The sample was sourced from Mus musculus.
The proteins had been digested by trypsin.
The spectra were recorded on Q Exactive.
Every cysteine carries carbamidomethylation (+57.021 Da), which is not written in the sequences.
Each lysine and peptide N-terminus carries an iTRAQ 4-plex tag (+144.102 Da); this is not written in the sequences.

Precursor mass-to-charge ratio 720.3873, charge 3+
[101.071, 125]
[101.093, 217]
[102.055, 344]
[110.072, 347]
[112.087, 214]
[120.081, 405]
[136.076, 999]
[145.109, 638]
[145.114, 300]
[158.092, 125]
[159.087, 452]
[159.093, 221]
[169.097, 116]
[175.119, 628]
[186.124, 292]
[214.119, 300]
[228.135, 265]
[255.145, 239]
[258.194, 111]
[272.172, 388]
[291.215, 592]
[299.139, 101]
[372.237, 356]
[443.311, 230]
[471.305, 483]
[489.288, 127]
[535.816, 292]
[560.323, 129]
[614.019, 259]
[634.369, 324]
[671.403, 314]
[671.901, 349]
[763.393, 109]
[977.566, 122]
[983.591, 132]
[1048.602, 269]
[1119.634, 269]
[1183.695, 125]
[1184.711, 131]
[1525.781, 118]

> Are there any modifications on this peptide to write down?
No.

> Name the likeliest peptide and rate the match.
- INVYYNEAAGNKYVPR (confident)

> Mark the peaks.
| m/z | ion |
|---|---|
| 175.119 | y1 |
| 272.172 | y2 |
| 186.124 | y3++ |
| 977.566 | y7 |
| 489.288 | y7++ |
| 1048.602 | y8 |
| 1119.634 | y9 |
| 560.323 | y9++ |
| 1525.781 | y12 |
| 763.393 | y12++ |
| 258.194 | b1 |
| 372.237 | b2 |
| 471.305 | b3 |
| 634.369 | b4 |
| 158.092 | y1-NH3 |
| 255.145 | y2-NH3 |
| 443.311 | a3 |
| 214.119 | internal NV |
| 102.055 | immonium E |
| 112.087 | immonium R-NH3 |
| 136.076 | immonium Y |
| 145.109 | tag ion |

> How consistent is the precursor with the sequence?
Expected m/z 720.3878; deviation -0.6 ppm.